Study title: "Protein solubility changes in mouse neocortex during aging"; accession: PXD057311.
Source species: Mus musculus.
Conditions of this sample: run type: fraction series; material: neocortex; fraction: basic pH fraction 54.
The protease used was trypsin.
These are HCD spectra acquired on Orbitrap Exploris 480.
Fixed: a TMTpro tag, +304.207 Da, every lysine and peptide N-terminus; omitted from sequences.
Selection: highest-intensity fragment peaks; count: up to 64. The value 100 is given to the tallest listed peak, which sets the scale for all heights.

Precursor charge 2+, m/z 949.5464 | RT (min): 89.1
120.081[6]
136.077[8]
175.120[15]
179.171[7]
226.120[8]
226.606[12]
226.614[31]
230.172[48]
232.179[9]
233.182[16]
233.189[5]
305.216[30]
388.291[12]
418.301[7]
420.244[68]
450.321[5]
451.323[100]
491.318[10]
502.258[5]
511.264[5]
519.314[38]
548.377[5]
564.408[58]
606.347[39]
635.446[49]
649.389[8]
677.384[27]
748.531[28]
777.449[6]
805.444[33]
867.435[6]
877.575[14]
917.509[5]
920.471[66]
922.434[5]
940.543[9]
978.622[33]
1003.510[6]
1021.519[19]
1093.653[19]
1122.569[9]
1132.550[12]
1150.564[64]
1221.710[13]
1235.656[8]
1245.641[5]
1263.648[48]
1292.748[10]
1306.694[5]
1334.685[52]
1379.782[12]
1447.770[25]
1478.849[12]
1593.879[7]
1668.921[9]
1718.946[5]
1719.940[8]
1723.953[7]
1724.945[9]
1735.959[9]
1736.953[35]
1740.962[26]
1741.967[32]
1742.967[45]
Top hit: DVSAQDTELALK
Match probability: 99%
Other candidates: none found
Modified residues: only the fixed ones
Formula: C70[13C]14H142N16[15N]4O28
Calculated monoisotopic mass: 1897.0654 Da
Precursor error: +6.8 ppm
Explained intensity: 70%
Cleavages seen: 11 of 11
Organism: Mus musculus
Observed mass: 1897.078 Da
Order taken from the database: none
What each peak is: y1 at 451.323, b1 at 420.244, b6 at 920.471, b8 at 1150.564, y2 at 564.408, b10 at 1334.685, y3 at 635.446, b9 at 1263.648, b3 at 606.347, b2 at 519.314, y6 at 978.622, b5 at 805.444, whole tag at 305.216, y4 at 748.531, b4 at 677.384, b11 at 1447.770, y7 at 1093.653, b7 at 1021.519, y5 at 877.575, y8 at 1221.710, y10 at 1379.782, y11 at 1478.849, b8-H2O at 1132.550, a2 at 491.318, y9 at 1292.748, a8 at 1122.569, p-H2O 2+ at 940.543, a4 at 649.389, a9 at 1235.656, a5 at 777.449, b7-H2O at 1003.510, a10 at 1306.694, b9-H2O at 1245.641